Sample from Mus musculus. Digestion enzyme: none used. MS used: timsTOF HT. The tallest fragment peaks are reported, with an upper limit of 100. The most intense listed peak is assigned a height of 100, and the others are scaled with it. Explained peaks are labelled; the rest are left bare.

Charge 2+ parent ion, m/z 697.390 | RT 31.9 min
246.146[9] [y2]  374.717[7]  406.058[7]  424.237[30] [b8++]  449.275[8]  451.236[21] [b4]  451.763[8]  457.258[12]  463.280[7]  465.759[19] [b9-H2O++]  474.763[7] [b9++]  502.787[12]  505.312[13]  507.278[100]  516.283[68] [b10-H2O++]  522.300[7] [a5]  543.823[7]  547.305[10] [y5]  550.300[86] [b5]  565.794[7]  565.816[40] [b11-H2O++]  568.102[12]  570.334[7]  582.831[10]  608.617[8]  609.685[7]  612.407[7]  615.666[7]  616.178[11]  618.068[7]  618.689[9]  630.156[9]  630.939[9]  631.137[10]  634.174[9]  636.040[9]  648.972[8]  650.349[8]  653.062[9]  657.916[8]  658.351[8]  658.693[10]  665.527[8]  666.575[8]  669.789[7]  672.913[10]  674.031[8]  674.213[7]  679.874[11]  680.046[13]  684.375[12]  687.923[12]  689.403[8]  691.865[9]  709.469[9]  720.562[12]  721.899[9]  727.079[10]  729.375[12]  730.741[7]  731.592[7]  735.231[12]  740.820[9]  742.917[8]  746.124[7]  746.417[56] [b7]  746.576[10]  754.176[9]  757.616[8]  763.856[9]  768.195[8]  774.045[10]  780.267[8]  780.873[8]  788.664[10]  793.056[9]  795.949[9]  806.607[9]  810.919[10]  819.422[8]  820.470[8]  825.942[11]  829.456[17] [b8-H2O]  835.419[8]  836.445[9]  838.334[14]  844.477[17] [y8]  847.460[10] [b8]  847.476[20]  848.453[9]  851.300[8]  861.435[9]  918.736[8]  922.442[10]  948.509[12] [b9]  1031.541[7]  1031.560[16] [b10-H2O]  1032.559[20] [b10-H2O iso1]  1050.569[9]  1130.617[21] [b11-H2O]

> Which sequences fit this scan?
HAEIVPVTTTVLN
Probability correct: 0.99

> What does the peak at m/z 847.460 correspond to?
Assignment for m/z 847.460: b8, i.e. the first 8 residues (HAEIVPVT), charge 1+.